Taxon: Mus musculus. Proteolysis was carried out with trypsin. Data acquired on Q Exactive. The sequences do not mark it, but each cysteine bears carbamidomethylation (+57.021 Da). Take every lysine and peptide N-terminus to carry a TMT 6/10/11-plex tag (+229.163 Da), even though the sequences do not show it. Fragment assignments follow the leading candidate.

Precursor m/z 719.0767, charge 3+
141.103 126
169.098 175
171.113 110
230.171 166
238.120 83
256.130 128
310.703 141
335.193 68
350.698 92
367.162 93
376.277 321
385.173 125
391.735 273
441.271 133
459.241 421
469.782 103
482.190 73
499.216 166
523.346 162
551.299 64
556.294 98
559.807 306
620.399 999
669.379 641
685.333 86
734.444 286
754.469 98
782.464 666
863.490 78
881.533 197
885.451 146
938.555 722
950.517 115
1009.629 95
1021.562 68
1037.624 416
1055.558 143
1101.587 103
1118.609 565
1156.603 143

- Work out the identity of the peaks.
  internal-PA-28	141.103
internal-PA	169.098
cleaved tag	230.171
internal-PAS-18	238.120
internal-PAS	256.130
y3(2+)	310.703
y1	376.277
internal-PASE	385.173
b2	459.241
internal-PASEN	499.216
y2	523.346
y8-17(2+)	551.299
b3	556.294
y8(2+)	559.807
y3	620.399
b4	669.379
y4	734.444
a5	754.469
b5	782.464
y5	863.490
b6	881.533
b7	938.555
y6	950.517
a8	1009.629
y7	1021.562
b8	1037.624
y8-17	1101.587
y8	1118.609

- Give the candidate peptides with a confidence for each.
  NDPLLVGVPASENPFK (very strong, 99%)

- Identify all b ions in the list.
  b2, b3, b4, b5, b6, b7 and b8.

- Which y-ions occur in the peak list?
  y1, y2, y3, y4, y5, y6, y7 and y8.

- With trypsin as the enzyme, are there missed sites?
  Missed cleavages: none.